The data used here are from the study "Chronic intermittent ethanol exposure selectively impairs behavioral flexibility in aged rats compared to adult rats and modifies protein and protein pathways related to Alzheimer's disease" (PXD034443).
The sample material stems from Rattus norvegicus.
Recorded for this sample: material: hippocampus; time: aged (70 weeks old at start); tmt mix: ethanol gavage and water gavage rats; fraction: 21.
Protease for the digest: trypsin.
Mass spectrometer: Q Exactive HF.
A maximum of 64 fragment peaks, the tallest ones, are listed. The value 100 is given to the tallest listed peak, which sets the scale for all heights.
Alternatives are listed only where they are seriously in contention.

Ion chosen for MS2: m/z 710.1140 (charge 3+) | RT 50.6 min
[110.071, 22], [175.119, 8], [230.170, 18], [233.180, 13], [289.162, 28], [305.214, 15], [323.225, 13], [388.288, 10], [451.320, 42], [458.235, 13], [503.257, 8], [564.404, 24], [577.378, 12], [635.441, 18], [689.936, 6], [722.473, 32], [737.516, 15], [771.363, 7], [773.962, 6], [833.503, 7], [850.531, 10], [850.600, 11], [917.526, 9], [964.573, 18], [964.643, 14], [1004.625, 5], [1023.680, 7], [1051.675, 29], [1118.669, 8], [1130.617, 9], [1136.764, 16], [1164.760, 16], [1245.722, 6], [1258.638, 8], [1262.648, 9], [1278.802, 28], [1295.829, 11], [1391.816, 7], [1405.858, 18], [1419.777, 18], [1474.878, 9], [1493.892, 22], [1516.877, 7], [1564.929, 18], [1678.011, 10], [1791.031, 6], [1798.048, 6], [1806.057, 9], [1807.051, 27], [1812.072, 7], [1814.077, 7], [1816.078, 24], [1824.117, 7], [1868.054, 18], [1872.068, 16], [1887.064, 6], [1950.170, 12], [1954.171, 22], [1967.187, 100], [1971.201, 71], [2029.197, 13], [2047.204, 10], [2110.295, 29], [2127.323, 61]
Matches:
- (tmtpro)-K(tmtpro)INSLNQSALK(tmtpro), firm
Mods: a TMTpro tag on the N-terminus, a TMTpro tag on K1 and a TMTpro tag on K11 | Calculated mass: 2127.3197 Da | Bonds covered: 10 of 10 | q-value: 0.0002 | Precursor neutral mass: 2127.320 Da | Order not fixed by the main ion series: none
Fragment ions: [(305.214, "cleaved tag"), (451.320, "y1"), (564.404, "y2"), (635.441, "y3"), (722.473, "y4"), (737.516, "b1"), (773.962, "b9-H2O 2+"), (833.503, "y5-NH3"), (850.531, "y5"), (850.600, "b2"), (964.573, "y6"), (964.643, "b3"), (1023.680, "a4"), (1051.675, "b4"), (1136.764, "a5"), (1164.760, "b5"), (1278.802, "b6"), (1391.816, "y10"), (1493.892, "b8"), (1564.929, "b9"), (1678.011, "b10")]